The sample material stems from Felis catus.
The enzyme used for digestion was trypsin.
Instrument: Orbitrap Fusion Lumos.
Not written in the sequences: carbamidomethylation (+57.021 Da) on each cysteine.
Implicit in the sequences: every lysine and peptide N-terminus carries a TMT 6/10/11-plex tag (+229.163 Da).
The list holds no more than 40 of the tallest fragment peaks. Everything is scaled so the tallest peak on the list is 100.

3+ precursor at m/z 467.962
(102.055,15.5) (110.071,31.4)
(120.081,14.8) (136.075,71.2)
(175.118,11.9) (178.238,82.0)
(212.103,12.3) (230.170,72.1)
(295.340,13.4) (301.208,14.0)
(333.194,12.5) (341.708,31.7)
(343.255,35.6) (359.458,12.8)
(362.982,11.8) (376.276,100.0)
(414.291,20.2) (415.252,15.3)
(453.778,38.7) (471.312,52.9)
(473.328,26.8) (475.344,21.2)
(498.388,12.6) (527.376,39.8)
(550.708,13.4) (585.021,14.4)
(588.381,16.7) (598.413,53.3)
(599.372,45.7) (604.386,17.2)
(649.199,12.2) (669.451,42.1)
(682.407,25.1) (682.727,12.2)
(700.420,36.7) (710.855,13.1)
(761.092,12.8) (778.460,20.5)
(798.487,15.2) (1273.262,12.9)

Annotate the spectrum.
m/z 376.276: y1 +K
m/z 475.344: y2 +V
m/z 604.386: y3 +E
m/z 301.208: b1 +A
m/z 414.291: b2 +L
m/z 527.376: b3 +L
m/z 598.413: b4 +A
m/z 669.451: b5 +A
m/z 798.487: b6 +E
m/z 102.055: imm. E
m/z 230.170: whole tag

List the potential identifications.
ALLAAEEVK - firm